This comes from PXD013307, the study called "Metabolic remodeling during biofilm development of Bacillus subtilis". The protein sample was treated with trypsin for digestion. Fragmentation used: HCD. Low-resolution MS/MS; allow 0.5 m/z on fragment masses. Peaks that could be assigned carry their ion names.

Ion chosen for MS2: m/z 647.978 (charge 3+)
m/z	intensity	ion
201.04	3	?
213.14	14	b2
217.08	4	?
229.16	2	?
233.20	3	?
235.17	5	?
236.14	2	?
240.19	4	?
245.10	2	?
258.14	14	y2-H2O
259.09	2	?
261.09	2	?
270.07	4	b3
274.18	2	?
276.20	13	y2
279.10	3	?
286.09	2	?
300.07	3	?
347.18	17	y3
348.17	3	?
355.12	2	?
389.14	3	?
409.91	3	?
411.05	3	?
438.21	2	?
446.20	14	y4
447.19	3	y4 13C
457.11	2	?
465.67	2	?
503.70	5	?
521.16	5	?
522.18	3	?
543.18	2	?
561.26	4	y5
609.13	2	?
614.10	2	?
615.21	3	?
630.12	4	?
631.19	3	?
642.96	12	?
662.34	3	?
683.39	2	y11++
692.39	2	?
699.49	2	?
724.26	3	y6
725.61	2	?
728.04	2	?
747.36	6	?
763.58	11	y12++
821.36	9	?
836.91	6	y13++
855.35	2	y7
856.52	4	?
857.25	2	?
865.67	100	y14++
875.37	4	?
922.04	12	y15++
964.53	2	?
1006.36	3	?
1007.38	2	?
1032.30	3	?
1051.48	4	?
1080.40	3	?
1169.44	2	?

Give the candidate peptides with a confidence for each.
VIGFC(+57.02)RPEQMYDVAEK
Certainty: confident

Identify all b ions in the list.
b2 and b3.